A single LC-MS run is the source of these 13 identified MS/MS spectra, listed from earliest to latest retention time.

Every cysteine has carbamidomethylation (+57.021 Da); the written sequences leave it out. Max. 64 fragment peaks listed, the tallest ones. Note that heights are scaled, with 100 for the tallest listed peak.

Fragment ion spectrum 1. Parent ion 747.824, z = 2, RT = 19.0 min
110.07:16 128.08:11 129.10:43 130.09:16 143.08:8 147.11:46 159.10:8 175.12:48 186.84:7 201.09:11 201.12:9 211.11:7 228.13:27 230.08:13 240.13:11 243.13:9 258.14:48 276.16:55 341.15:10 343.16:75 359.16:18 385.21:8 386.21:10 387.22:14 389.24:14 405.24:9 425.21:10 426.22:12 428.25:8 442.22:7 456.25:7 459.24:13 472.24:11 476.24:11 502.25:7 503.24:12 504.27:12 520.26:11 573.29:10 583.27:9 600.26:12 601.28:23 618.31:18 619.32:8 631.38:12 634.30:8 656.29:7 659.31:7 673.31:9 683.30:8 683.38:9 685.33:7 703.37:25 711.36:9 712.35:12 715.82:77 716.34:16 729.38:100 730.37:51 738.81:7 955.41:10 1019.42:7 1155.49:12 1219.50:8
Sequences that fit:
1) RDAAM[+15.9949]EEAEAEEK	0.90
Calculated monoisotopic mass: 1493.6304 Da
Matched intensity: 29%
Bonds covered: 3 of 12
Species: Caenorhabditis elegans
Fragment annotation: y1-H2O = 129.10; y1-NH3 = 130.09; y1 = 147.11; y2-H2O = 258.14; y2 = 276.16; y4 = 476.24; prec-CH4SO++ = 715.82; prec-H2O++ = 738.81; b9-CH4SO = 955.41; b9 = 1019.42; b11-CH4SO = 1155.49; b11 = 1219.50

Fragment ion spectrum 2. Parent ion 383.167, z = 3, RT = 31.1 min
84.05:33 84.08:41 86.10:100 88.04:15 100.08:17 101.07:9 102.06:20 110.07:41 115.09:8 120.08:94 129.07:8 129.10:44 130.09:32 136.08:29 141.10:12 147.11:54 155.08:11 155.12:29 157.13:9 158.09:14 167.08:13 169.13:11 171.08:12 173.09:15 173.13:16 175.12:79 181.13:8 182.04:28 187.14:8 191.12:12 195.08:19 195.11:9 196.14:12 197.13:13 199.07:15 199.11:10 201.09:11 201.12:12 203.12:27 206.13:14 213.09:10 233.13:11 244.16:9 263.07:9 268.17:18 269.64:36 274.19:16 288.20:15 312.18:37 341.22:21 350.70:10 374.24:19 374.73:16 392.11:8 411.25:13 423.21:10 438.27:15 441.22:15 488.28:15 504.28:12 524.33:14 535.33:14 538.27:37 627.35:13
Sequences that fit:
1) DM[+15.9949]EAFPEHR	0.99
Calculated monoisotopic mass: 1146.4764 Da
Matched intensity: 34%
Bonds covered: 6 of 8
Species: Caenorhabditis elegans
Fragment annotation: imm. E-H2O = 84.05; a1 = 88.04; imm. E = 102.06; imm. H = 110.07; imm. F = 120.08; y1-NH3 = 158.09; y1 = 175.12; b2-CH4SO = 199.07; b2 = 263.07; y4++ = 269.64; y2 = 312.18; b3 = 392.11; y3-H2O = 423.21; y3 = 441.22; y4 = 538.27

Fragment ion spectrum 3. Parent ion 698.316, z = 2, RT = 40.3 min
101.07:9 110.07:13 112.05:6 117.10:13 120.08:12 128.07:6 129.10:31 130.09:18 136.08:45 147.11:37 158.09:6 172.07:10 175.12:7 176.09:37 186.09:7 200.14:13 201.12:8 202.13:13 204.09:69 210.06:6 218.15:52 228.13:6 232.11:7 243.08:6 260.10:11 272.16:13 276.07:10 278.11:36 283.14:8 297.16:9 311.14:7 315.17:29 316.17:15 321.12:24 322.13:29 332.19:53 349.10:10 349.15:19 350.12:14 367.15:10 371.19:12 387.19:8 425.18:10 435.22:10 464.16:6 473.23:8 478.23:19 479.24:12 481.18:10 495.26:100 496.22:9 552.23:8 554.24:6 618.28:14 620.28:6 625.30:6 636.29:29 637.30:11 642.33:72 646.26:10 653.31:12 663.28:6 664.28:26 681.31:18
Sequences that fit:
1) VCDEAAINAM[+15.9949]ASK	0.90
Calculated monoisotopic mass: 1394.6170 Da
Matched intensity: 10%
Bonds covered: 3 of 12
Species: Caenorhabditis elegans
Fragment annotation: y1-H2O = 129.10; y1-NH3 = 130.09; y1 = 147.11; a2 = 232.11; b2 = 260.10; y6-NH3 = 620.28; y6 = 637.30

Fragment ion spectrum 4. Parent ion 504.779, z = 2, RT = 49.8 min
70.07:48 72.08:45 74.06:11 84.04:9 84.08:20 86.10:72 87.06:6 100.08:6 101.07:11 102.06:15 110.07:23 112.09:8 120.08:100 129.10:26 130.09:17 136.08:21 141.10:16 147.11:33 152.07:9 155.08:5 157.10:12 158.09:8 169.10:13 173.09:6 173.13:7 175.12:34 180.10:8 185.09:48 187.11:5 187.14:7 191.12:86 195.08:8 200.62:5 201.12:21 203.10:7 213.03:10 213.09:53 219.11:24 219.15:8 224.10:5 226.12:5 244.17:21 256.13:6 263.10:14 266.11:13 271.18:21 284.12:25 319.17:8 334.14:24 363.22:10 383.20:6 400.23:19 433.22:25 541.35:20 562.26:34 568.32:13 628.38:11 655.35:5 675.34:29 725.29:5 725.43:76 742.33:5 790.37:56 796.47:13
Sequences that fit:
1) DPAPSPAVVR	0.98
Calculated monoisotopic mass: 1007.5400 Da
Matched intensity: 33%
Bonds covered: 5 of 9
Fragment annotation: imm. P = 70.07; imm. V = 72.08; imm. R-NH3 = 112.09; y1-NH3 = 158.09; y1 = 175.12; a2 = 185.09; b2-H2O = 195.08; b2 = 213.09; a3 = 256.13; b3-H2O = 266.11; y5++ = 271.18; b3 = 284.12; y7++ = 363.22; y5 = 541.35; y6 = 628.38; y7 = 725.43; y8 = 796.47

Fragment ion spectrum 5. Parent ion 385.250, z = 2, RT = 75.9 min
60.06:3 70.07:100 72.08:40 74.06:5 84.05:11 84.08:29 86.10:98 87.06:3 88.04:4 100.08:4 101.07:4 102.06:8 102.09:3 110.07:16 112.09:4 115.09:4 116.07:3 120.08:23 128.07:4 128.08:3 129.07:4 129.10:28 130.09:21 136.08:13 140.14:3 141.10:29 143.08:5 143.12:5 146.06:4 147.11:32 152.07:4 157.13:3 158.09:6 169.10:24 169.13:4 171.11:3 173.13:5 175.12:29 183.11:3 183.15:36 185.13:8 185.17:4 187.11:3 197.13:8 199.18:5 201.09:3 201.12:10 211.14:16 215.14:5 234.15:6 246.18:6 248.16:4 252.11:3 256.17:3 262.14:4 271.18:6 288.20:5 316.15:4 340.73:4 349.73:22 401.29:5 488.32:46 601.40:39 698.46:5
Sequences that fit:
1) APLSIIR	0.99
Calculated monoisotopic mass: 768.4858 Da
Matched intensity: 58%
Bonds covered: 6 of 6
Species: Caenorhabditis elegans
Fragment annotation: imm. P = 70.07; imm. L/I = 86.10; imm. R-NH3 = 112.09; a2 = 141.10; y1-NH3 = 158.09; b2 = 169.10; int LS-CO = 173.13; y1 = 175.12; int LS-H2O = 183.11; int PL-CO = 183.15; int LS = 201.12; int PL = 211.14; y2-NH3 = 271.18; y2 = 288.20; y6-H2O++ = 340.73; y6++ = 349.73; y3 = 401.29; y4 = 488.32; y5 = 601.40; y6 = 698.46

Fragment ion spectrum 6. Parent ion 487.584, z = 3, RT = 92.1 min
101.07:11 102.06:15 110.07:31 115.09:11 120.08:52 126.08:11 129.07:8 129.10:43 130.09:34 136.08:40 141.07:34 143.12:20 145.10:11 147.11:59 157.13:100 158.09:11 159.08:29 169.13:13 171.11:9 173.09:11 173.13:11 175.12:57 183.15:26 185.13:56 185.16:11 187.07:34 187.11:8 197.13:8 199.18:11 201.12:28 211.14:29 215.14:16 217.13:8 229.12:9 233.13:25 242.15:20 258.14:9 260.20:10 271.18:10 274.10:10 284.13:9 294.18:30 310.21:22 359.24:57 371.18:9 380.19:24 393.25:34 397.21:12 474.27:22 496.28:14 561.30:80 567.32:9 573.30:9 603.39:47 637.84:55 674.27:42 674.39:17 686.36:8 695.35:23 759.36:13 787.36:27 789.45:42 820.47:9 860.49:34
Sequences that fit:
1) ADSERDILSDALR	0.99
Calculated monoisotopic mass: 1459.7267 Da
Matched intensity: 32%
Bonds covered: 9 of 12
Species: Caenorhabditis elegans
Fragment annotation: imm. E = 102.06; y1-NH3 = 158.09; a2 = 159.08; y1 = 175.12; b2 = 187.07; y2-NH3 = 271.18; b3 = 274.10; y3 = 359.24; y4 = 474.27; y5 = 561.30; y11++ = 637.84; b6 = 674.27; y6 = 674.39; y12-H2O++ = 686.36; y12++ = 695.35; a7 = 759.36; b7 = 787.36

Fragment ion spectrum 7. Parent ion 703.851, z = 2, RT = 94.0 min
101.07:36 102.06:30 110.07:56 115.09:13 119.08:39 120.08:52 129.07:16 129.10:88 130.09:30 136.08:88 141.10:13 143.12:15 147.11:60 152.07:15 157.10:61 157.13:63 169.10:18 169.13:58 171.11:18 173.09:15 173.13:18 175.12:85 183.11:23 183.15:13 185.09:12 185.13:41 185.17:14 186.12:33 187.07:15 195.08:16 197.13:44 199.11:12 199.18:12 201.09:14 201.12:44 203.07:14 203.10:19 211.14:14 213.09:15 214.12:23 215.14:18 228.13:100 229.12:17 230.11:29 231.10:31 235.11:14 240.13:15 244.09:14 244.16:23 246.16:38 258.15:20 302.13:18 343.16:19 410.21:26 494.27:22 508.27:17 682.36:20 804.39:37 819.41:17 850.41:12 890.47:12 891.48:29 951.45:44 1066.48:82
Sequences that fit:
1) NVEITGFEGEGVR	0.90
Calculated monoisotopic mass: 1405.6838 Da
Matched intensity: 15%
Bonds covered: 5 of 12
Species: Caenorhabditis elegans
Fragment annotation: imm. E = 102.06; imm. F = 120.08; y1 = 175.12; a2 = 186.12; b2 = 214.12; b3 = 343.16; y8 = 850.41; y9 = 951.45

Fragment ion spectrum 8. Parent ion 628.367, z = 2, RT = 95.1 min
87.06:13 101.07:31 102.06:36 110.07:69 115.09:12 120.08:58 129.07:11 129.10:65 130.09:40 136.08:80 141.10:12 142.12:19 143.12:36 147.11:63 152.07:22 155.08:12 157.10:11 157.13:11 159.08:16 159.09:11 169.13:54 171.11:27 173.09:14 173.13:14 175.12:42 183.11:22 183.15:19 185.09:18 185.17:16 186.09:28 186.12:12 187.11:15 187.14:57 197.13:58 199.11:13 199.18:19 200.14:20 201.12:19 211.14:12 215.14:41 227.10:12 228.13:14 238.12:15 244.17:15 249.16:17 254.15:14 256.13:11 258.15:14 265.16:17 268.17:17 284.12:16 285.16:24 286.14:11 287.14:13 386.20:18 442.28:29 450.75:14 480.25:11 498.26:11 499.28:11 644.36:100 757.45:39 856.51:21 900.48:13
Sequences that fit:
1) LTANVIPGETLK	0.90
Calculated monoisotopic mass: 1254.7184 Da
Matched intensity: 40%
Bonds covered: 5 of 11
Species: Caenorhabditis elegans
Fragment annotation: imm. N = 87.06; imm. E = 102.06; y1-H2O = 129.10; y1-NH3 = 130.09; y1 = 147.11; a2 = 187.14; b2-H2O = 197.13; b2 = 215.14; b3-H2O = 268.17; int PGE = 284.12; int ANV = 285.16; int TAN = 287.14; int TANV = 386.20; int PGETL = 498.26; b5 = 499.28; y6 = 644.36; y7 = 757.45; y8 = 856.51

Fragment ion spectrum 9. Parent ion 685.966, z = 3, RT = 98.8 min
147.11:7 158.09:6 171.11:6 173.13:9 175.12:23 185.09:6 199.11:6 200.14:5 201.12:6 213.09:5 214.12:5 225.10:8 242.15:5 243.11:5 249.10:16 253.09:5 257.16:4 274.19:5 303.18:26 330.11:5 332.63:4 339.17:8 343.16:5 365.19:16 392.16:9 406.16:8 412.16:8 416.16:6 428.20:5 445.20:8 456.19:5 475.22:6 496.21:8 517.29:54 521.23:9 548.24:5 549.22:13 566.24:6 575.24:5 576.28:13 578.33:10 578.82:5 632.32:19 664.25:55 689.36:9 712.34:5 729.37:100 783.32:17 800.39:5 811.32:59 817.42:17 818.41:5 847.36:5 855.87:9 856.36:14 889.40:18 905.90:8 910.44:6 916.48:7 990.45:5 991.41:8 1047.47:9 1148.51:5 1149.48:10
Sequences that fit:
1) [-17.0265]-QHYHDFPTGTCPDGWVR	0.99
Calculated monoisotopic mass: 2054.8693 Da
Matched intensity: 70%
Bonds covered: 14 of 16
Species: Caenorhabditis elegans
Fragment annotation: y1-NH3 = 158.09; int PT-CO = 171.11; y1 = 175.12; int PD-CO = 185.09; int PT = 199.11; int PD = 213.09; int HD-CO = 225.10; b2 = 249.10; int HD = 253.09; y2-NH3 = 257.16; y2 = 274.19; b5++ = 332.63; y6++ = 365.19; b6++ = 406.16; b3 = 412.16; int YHD = 416.16; y7++ = 445.20; int PDGW = 456.19; b8-H2O++ = 496.21; y4 = 517.29; a4 = 521.23; b4 = 549.22; b10-H2O++ = 575.24; y5 = 632.32; b5 = 664.25; y6-NH3 = 712.34; y6 = 729.37; a6 = 783.32; b6 = 811.32; y7 = 889.40; y8 = 990.45; b8-H2O = 991.41; y9 = 1047.47; y10 = 1148.51; b10-H2O = 1149.48

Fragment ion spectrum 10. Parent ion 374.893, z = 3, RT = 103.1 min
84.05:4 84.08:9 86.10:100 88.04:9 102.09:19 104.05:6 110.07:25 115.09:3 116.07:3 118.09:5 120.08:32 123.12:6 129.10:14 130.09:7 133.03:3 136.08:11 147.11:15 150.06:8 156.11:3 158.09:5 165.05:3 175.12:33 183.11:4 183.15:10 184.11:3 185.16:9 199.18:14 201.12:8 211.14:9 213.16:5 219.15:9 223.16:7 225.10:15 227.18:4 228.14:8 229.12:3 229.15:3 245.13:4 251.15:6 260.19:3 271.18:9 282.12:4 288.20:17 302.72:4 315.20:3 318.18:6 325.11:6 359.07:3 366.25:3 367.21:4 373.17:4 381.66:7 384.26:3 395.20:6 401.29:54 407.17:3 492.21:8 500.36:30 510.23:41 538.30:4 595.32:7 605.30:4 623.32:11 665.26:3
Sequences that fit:
1) HSGIDIVLIR	0.99
Calculated monoisotopic mass: 1121.6557 Da
Matched intensity: 61%
Bonds covered: 8 of 9
Species: Caenorhabditis elegans
Fragment annotation: imm. L/I = 86.10; imm. D = 88.04; imm. H = 110.07; y1-NH3 = 158.09; y1 = 175.12; int IV-CO = 185.16; int LI-CO = 199.18; int ID-CO = 201.12; int IV = 213.16; b2 = 225.10; int LI = 227.18; int ID = 229.12; y2-NH3 = 271.18; b3 = 282.12; y2 = 288.20; a4 = 367.21; int SGID = 373.17; y3-NH3 = 384.26; b4 = 395.20; y3 = 401.29; y4 = 500.36; b5 = 510.23; a6 = 595.32; b6-H2O = 605.30; b6 = 623.32

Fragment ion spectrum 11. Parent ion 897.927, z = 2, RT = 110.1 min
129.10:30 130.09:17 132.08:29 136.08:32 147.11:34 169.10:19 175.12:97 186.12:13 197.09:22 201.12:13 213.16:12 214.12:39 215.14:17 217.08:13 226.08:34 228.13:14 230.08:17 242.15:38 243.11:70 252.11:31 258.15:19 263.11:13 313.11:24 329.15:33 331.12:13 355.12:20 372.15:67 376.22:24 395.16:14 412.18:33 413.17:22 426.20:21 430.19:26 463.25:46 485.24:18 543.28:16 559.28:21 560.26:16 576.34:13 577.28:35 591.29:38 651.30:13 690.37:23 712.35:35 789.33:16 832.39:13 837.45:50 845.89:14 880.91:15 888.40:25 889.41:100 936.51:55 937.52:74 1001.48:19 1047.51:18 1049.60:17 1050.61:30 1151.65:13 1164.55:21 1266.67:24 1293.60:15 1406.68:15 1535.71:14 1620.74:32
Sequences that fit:
1) NQELEYIVNDMRDR	0.90
Calculated monoisotopic mass: 1793.8366 Da
Matched intensity: 50%
Bonds covered: 6 of 13
Species: Caenorhabditis elegans
Fragment annotation: imm. Y = 136.08; y1 = 175.12; int VN-CO = 186.12; int IV = 213.16; int VN = 214.12; b2-NH3 = 226.08; int ND = 230.08; b2 = 243.11; int VND = 329.15; b3-NH3 = 355.12; b3 = 372.15; int YIV = 376.22; b4 = 485.24; y4-H2O = 559.28; y4-NH3 = 560.26; y4 = 577.28; y9++ = 591.29; y11++ = 712.35; y6-NH3 = 789.33; y13-NH3++ = 832.39; y7-NH3 = 888.40; prec-NH3++ = 889.41; y8-NH3 = 1001.48; y9-NH3 = 1164.55; y10-NH3 = 1293.60; y11-NH3 = 1406.68; y12-NH3 = 1535.71; b13 = 1620.74

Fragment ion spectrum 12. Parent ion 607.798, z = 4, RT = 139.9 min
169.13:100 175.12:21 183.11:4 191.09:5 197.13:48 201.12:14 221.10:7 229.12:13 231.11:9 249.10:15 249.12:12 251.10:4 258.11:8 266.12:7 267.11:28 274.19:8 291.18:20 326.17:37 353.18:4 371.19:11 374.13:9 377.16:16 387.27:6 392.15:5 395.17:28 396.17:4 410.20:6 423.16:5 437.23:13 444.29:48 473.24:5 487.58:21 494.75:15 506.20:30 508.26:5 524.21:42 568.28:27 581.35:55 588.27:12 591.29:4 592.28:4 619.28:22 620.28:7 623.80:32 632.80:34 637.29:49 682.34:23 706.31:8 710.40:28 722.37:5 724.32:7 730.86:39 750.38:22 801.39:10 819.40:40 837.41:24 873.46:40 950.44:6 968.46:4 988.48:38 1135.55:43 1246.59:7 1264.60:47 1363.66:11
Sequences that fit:
1) EHQELLSMPVEFDYEHGLVR	0.99
Calculated monoisotopic mass: 2427.1529 Da
Matched intensity: 93%
Bonds covered: 18 of 19
Species: Caenorhabditis elegans
Fragment annotation: int PV-CO = 169.13; y1 = 175.12; int LS-H2O = 183.11; int PV = 197.13; int LS = 201.12; int VE = 229.12; b2-H2O = 249.10; int QE = 258.11; int HQ = 266.12; b2 = 267.11; y2 = 274.19; y5++ = 291.18; int PVE = 326.17; int QEL-H2O = 353.18; int QEL = 371.19; int EFD-H2O = 374.13; b3-H2O = 377.16; y3 = 387.27; int EFD = 392.15; b3 = 395.17; b7-H2O++ = 410.20; y7++ = 437.23; y4 = 444.29; int PVEF = 473.24; y12+++ = 487.58; y8++ = 494.75; b4-H2O = 506.20; b4 = 524.21; y9++ = 568.28; y5 = 581.35; int PVEFD = 588.27; b5-H2O = 619.28; y10-H2O++ = 623.80; y10++ = 632.80; b5 = 637.29; y11++ = 682.34; y6 = 710.40; y12++ = 730.86; b6 = 750.38; b7-H2O = 819.40; b7 = 837.41; y7 = 873.46; b8-H2O = 950.44; b8 = 968.46; y8 = 988.48; y9 = 1135.55; y10-H2O = 1246.59; y10 = 1264.60; y11 = 1363.66

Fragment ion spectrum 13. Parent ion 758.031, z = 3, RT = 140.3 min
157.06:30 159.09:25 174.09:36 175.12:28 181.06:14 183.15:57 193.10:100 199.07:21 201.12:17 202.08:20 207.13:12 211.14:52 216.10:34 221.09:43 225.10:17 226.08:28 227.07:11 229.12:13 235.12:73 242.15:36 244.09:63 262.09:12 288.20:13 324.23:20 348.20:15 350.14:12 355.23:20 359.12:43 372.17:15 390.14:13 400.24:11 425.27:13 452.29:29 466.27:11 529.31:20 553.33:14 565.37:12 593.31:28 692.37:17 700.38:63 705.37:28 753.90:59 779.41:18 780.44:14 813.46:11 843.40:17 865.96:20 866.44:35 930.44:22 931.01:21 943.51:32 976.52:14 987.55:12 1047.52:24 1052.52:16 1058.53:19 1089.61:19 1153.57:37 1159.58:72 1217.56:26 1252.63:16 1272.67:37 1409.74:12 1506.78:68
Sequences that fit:
1) NEDILFSHVTWSSYGTM[+15.9949]LR	0.90
Calculated monoisotopic mass: 2271.0630 Da
Matched intensity: 27%
Bonds covered: 8 of 18
Species: Caenorhabditis elegans
Fragment annotation: imm. W = 159.09; y1 = 175.12; a2 = 216.10; b2-H2O = 226.08; b2-NH3 = 227.07; b2 = 244.09; y2 = 288.20; b3 = 359.12; y5-CH4SO = 529.31; y5 = 593.31; y6-CH4SO = 692.37; y7-CH4SO = 779.41; y7 = 843.40; y8-CH4SO = 866.44; y8 = 930.44; y10-CH4SO = 1153.57; y10 = 1217.56; y11-CH4SO = 1252.63
Likely also present: GYEFSENNQILYIPHFTAK/3 at m/z 757.71, with b2 = 221.09; b3 = 350.14; y4 = 466.27; y6 = 700.38; y7 = 813.46; y8 = 976.52; y9 = 1089.61

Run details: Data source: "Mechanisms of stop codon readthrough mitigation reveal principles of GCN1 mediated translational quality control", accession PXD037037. Species in the dataset: Caenorhabditis elegans and Homo sapiens. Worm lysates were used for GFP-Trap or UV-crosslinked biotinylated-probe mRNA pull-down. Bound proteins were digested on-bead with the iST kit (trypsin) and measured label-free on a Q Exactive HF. Protease used: trypsin. Mass spectrometer Q Exactive HF, fragmentation HCD.